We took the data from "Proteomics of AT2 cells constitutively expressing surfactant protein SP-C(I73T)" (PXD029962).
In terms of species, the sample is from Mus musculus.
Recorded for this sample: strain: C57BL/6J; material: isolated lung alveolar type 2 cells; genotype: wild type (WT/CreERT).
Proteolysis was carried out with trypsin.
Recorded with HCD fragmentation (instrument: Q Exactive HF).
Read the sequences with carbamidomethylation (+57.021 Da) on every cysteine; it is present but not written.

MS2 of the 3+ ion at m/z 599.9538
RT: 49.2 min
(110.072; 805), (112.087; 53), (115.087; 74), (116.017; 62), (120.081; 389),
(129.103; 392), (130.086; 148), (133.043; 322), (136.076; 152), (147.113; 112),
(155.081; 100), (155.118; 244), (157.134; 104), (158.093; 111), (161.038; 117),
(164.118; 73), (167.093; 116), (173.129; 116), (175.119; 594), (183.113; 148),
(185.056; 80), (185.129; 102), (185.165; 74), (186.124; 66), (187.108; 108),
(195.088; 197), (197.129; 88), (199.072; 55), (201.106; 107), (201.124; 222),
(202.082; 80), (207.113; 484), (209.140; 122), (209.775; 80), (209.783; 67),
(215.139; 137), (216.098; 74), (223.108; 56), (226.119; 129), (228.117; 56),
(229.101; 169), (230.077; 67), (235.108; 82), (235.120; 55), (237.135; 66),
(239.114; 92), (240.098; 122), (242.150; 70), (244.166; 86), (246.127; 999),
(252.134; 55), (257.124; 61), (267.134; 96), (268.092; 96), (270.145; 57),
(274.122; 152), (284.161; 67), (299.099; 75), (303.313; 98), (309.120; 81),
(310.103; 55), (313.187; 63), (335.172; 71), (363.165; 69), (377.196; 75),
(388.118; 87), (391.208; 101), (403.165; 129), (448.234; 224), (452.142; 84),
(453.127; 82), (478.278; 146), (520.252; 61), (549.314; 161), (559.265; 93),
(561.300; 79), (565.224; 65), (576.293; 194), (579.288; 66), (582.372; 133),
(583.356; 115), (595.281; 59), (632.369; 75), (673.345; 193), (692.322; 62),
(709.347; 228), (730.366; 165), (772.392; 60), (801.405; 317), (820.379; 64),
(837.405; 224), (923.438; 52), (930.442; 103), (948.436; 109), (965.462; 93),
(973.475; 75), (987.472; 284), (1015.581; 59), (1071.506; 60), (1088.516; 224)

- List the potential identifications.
  #1 CLELGHTGEAGPQAMAR (confident)

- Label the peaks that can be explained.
  a2 = 246.127 | imm. H = 110.072 | y1 = 175.119 | a1 = 133.043 | y8 = 801.405 | y10 = 987.472 | y4 = 448.234 | y11 = 1088.516 | y5 = 576.293 | y6 = 673.345 | y7 = 730.366 | b2 = 274.122 | int(AGP) = 226.119 | b3 = 403.165 | y1-NH3 = 158.093 | y9 = 930.442 | y5-NH3 = 559.265 | y3 = 377.196 | b6-H2O = 692.322 | imm. R-NH3 = 112.087

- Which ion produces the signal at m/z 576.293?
  m/z 576.293 = y5; the last 5 residues (QAMAR), charge 1+.